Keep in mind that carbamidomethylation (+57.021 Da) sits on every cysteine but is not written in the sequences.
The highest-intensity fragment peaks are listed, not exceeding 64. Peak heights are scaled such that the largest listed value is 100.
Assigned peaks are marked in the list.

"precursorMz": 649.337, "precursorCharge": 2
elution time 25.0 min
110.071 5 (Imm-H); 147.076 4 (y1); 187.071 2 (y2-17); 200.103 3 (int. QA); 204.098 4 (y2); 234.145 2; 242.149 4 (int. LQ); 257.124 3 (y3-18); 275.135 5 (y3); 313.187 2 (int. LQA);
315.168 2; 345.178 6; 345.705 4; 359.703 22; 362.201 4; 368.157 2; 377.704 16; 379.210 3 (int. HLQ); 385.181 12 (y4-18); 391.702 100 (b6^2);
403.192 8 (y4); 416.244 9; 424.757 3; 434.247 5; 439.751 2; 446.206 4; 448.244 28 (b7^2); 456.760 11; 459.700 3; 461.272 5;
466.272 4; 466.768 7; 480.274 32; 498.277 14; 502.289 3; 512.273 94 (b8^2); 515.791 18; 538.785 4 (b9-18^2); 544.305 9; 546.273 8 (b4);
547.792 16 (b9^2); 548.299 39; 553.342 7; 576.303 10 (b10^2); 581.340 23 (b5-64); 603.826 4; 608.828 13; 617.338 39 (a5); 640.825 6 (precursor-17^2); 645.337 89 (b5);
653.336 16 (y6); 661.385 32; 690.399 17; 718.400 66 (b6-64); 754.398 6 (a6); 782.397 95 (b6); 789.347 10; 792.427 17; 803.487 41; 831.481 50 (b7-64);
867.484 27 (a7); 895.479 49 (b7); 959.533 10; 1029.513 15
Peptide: M(ox)REIVHLQAGQ
Estimated probability: 50%
Could also be: M(ox)REIVHIQAGQ (50%)

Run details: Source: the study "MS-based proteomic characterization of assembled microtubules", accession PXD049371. Taxon: Bos taurus. The study examines whether GDP-tubulin can assemble into microtubules. Proteomics compares the protein content of tubulin purified from bovine brain (Total) with microtubules grown from stable GMPCPP seeds in the presence of GDP-tubulin or GTP-tubulin. Conditions of this sample: material: purified brain tubulin; treatment: none (purified tubulin). Enzyme used for proteolysis: trypsin. Data were collected on Q Exactive HF.